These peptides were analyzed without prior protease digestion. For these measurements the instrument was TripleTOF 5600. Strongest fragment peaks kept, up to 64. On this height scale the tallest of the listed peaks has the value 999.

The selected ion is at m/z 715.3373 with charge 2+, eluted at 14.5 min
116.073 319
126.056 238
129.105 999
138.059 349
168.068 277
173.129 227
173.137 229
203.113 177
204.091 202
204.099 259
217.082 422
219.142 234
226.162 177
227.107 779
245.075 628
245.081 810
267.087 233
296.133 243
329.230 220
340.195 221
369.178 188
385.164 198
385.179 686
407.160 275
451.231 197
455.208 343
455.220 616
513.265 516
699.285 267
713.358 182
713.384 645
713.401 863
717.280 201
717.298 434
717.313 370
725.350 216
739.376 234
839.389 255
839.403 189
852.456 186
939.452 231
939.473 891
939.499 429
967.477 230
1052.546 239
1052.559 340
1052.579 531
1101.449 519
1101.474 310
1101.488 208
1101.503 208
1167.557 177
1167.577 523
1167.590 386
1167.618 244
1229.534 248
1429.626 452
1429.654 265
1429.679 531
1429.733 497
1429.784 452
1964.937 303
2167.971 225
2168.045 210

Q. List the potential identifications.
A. SLKPSEAPELDED
Confidence in the match: 99%

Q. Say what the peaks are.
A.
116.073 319 ?
126.056 238 ?
129.105 999 ?
138.059 349 ?
168.068 277 ?
173.129 227 a2
173.137 229 ?
203.113 177 ?
204.091 202 ?
204.099 259 ?
217.082 422 ?
219.142 234 ?
226.162 177 ?
227.107 779 ?
245.075 628 y2-H2O
245.081 810 ?
267.087 233 ?
296.133 243 ?
329.230 220 b3
340.195 221 ?
369.178 188 ?
385.164 198 ?
385.179 686 ?
407.160 275 ?
451.231 197 ?
455.208 343 int. PELD
455.220 616 ?
513.265 516 ?
699.285 267 y6-H2O
713.358 182 ?
713.384 645 b7
713.401 863 ?
717.280 201 ?
717.298 434 y6
717.313 370 ?
725.350 216 ?
739.376 234 ?
839.389 255 ?
839.403 189 ?
852.456 186 ?
939.452 231 ?
939.473 891 b9
939.499 429 ?
967.477 230 ?
1052.546 239 ?
1052.559 340 b10
1052.579 531 ?
1101.449 519 y10
1101.474 310 ?
1101.488 208 ?
1101.503 208 ?
1167.557 177 ?
1167.577 523 ?
1167.590 386 b11
1167.618 244 ?
1229.534 248 y11
1429.626 452 ?
1429.654 265 ?
1429.679 531 precursor
1429.733 497 ?
1429.784 452 ?
1964.937 303 ?
2167.971 225 ?
2168.045 210 ?

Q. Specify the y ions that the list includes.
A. y6, y10 and y11.

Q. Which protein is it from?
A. Lymphocyte-specific protein 1 (LSP1, P33241), residues 66 to 78.

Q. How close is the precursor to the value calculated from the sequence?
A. We calculate m/z 715.3383, so the error is -1.4 ppm.